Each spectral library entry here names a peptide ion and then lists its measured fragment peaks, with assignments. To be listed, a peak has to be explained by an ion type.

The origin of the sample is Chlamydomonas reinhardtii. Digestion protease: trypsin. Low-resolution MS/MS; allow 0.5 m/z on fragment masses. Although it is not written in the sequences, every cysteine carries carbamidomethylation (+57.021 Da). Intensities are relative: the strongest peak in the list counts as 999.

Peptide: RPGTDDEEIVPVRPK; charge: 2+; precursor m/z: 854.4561
    254.23 = 117 b2
    509.30 = 39 b5-H2O
    510.24 = 45 b5-NH3
    527.24 = 239 b5
    528.08 = 39 b5 13C
    579.33 = 52 y5-NH3
    596.47 = 96 y5
    624.32 = 67 b6-H2O
    642.32 = 347 b6
    643.29 = 111 b6 13C
    771.46 = 35 b7
    781.64 = 369 b14++
    808.68 = 142 y7
    809.65 = 76 y7 13C
    845.70 = 999 precursor-H2O++
    900.43 = 75 b8
    901.46 = 37 b8 13C
    937.61 = 96 y8
    938.63 = 66 y8 13C
    1066.73 = 351 y9
    1067.73 = 159 y9 13C
    1095.60 = 46 b10-NH3
    1112.51 = 148 b10
    1113.61 = 66 b10 13C
    1164.66 = 52 y10-NH3
    1181.70 = 275 y10
    1182.74 = 152 y10 13C
    1454.82 = 388 y13
    1455.81 = 148 y13 13C
    1551.82 = 72 y14
Confidence in the match: 99%

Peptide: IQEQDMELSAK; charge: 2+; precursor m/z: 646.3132
    242.18 = 215 b2
    305.15 = 76 y3
    418.28 = 77 y4
    499.16 = 84 b4
    547.38 = 108 y5
    597.27 = 75 b5-NH3
    637.11 = 367 precursor-H2O++
    678.34 = 122 y6
    793.38 = 165 y7
    921.50 = 213 y8
    922.55 = 77 y8 13C
    1050.51 = 999 y9
    1051.54 = 372 y9 13C
Confidence in the match: 99%